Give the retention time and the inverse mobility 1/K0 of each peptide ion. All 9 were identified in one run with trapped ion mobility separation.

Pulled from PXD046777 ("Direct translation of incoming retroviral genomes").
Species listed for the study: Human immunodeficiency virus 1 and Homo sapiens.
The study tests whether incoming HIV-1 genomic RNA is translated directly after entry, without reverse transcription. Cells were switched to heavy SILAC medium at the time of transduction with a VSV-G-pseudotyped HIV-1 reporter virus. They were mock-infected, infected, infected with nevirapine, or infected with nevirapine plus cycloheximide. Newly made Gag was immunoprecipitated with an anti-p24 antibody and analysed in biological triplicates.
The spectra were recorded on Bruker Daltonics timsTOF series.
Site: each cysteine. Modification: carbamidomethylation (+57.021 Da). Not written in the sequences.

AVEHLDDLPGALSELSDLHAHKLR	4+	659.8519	27.0	0.918
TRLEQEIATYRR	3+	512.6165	11.1	0.803
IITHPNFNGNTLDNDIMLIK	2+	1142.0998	29.6	1.268
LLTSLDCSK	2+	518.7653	11.3	0.858
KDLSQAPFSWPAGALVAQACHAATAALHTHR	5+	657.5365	33.6	0.925
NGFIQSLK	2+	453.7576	16.8	0.815
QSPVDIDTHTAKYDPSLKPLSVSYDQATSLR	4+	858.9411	23.9	1.067
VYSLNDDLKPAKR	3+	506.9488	10.3	0.812
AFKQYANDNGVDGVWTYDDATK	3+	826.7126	20.9	0.942